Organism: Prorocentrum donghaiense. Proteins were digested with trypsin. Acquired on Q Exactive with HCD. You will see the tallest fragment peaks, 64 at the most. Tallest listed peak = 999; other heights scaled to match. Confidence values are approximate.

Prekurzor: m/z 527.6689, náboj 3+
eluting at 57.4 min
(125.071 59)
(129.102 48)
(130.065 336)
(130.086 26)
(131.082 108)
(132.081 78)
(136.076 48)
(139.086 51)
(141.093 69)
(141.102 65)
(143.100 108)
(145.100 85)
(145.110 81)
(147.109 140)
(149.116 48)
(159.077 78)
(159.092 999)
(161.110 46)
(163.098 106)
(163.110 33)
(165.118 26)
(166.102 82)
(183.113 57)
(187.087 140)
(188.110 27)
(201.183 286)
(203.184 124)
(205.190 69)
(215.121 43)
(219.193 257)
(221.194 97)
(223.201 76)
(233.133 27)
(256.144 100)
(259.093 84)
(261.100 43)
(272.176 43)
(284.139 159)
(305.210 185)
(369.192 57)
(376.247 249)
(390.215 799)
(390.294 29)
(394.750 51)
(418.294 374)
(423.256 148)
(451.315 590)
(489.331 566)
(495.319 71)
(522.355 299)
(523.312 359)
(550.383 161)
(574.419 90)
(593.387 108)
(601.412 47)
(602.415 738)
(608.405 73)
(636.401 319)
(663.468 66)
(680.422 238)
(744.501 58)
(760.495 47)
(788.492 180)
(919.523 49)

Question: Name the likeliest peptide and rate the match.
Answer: [+304.2054]-IALWLSAAK[+304.2054] (0.99)

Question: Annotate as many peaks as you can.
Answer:
* 451.315 = y1
* 522.355 = y2
* 593.387 = y3
* 680.422 = y4
* 418.294 = b1
* 489.331 = b2
* 602.415 = b3
* 788.492 = b4
* 574.419 = a3
* 760.495 = a4
* 131.082 = internal SA-CO
* 159.077 = internal SA
* 159.092 = imm W
* 305.210 = tag ion

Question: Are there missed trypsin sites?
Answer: None.

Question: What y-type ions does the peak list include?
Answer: y1, y2, y3 and y4.